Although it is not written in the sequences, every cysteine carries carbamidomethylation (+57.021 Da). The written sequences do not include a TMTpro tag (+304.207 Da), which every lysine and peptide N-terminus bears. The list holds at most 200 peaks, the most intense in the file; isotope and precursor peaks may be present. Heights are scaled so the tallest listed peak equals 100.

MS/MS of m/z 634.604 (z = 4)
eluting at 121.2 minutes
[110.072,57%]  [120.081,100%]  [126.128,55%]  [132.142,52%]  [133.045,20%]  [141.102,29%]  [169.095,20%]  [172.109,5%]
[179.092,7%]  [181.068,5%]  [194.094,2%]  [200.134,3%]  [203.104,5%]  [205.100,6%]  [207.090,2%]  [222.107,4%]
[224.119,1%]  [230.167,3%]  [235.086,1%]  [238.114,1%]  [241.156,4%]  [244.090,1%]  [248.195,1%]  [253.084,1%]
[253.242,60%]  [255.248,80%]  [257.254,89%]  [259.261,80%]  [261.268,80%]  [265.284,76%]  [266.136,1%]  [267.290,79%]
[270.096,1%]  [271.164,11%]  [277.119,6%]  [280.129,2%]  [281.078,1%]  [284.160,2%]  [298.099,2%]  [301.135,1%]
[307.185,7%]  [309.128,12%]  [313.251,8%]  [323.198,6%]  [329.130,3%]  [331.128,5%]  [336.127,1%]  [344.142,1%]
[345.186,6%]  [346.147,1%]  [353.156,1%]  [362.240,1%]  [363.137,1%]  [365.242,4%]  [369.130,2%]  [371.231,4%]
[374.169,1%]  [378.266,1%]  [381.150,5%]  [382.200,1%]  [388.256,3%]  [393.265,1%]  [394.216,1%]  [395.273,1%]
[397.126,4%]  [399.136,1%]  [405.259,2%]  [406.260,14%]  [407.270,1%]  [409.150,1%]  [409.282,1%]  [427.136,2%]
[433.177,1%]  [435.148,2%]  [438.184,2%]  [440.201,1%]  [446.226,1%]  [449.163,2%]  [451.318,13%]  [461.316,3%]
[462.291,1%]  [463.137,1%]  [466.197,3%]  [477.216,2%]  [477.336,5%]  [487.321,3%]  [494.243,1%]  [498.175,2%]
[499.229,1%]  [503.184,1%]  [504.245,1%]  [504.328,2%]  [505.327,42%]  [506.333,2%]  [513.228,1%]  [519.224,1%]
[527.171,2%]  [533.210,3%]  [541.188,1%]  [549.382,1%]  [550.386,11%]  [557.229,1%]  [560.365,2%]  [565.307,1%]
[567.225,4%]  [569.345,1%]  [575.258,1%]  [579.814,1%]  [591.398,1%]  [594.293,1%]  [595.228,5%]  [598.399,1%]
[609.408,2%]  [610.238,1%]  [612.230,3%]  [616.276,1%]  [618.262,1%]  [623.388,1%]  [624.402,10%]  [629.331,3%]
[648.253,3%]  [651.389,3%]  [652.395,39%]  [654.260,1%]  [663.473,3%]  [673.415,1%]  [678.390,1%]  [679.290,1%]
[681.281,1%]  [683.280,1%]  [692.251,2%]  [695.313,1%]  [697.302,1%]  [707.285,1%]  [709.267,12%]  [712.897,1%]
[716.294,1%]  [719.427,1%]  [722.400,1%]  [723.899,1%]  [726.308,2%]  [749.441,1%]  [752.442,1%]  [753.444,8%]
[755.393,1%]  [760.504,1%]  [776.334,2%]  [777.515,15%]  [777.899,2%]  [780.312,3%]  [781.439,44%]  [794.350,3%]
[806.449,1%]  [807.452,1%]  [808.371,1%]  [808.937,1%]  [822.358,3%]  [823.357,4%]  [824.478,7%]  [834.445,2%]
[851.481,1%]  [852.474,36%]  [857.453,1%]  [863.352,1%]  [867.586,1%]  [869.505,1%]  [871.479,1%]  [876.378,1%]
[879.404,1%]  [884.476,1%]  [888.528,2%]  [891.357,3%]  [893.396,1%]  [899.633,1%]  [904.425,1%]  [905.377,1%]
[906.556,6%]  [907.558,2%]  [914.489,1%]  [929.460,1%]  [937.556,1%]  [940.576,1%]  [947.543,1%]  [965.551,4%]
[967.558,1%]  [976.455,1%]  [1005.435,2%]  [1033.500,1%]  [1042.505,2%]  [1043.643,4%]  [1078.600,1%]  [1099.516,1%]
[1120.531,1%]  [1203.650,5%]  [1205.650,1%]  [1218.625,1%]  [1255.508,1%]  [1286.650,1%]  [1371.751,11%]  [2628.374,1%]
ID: TVFEALQAPACHENLVK
Reliability: almost certain
Mods: only the fixed ones
Share of listed intensity explained: 39%
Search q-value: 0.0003
Neutral mass: 2534.387 Da
Order not fixed by the main ion series: Q7-A8, P9-A10, C11-H12
Assigned peaks: [(110.07, "H immonium"), (120.08, "F immonium"), (126.13, "reporter ion"), (132.14, "reporter ion"), (363.14, "internal-HEN-H2O"), (369.13, "internal-ACH"), (378.27, "a1"), (381.15, "internal-HEN"), (406.26, "b1"), (427.14, "internal-CHE"), (451.32, "y1"), (477.34, "a2"), (487.32, "b2-H2O"), (498.18, "internal-ACHE"), (505.33, "b2"), (506.33, "b2 M+1"), (550.39, "y2"), (595.23, "internal-PACHE"), (624.40, "a3"), (629.33, "y8-NH3²⁺"), (652.40, "b3"), (663.47, "y3"), (709.27, "internal-PACHEN"), (753.44, "a4"), (777.52, "y4"), (781.44, "b4"), (824.48, "a5"), (852.47, "b5"), (906.56, "y5"), (907.56, "y5 M+1"), (947.54, "b6-H2O"), (965.55, "b6"), (1203.65, "y7"), (1371.75, "y9")]

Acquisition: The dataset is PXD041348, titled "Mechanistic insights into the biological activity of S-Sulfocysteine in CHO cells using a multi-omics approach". In terms of species, the sample is from Cricetulus griseus. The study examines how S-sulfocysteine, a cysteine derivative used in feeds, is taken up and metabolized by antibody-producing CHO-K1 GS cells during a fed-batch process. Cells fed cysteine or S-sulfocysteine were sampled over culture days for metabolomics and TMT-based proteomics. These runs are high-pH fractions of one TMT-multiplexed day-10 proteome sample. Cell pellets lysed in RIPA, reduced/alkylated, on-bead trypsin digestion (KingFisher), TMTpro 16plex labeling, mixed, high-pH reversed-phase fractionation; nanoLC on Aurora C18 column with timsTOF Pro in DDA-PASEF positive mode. The protease used was trypsin. Which instrument? timsTOF Pro.